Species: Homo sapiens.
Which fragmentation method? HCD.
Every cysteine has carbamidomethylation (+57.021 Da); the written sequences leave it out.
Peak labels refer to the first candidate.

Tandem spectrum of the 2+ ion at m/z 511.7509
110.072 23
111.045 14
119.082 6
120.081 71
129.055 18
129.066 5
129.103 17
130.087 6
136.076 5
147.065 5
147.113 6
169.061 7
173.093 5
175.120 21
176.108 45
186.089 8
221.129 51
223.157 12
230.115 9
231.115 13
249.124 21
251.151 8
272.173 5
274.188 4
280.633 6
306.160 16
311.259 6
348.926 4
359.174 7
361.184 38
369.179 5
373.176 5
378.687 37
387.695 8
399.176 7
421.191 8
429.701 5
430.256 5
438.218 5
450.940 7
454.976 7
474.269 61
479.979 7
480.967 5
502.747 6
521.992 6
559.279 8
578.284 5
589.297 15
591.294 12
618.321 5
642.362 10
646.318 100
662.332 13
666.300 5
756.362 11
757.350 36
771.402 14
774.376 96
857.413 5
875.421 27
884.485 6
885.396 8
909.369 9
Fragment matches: 175.120 [y(1)] | 361.184 [y(3)] | 474.269 [y(4)] | 589.297 [y(5)] | 646.318 [y(6)] | 774.376 [y(7)] | 387.695 [y(7)++] | 875.421 [y(8)] | 438.218 [y(8)++] | 249.124 [b(2)] | 756.362 [y(7)-H2O] | 757.350 [y(7)-NH3] | 378.687 [y(7)-H2O++] | 857.413 [y(8)-H2O] | 429.701 [y(8)-NH3++] | 231.115 [b(2)-H2O] | 359.174 [b(3)-H2O] | 221.129 [a(2)] | 502.747 [precursor-H2O++] | 186.089 [internal-QG] | 230.115 [internal-TQ] | 120.081 [immonium F]
Best candidate: FTQGDLGER (confidence 0.99)
Modified residues: none
Monoisotopic mass: 1021.4829 Da
Cleavages seen: 7 of 8
Measured neutral mass: 1021.487 Da
Residues whose order the peaks leave open: G7-E8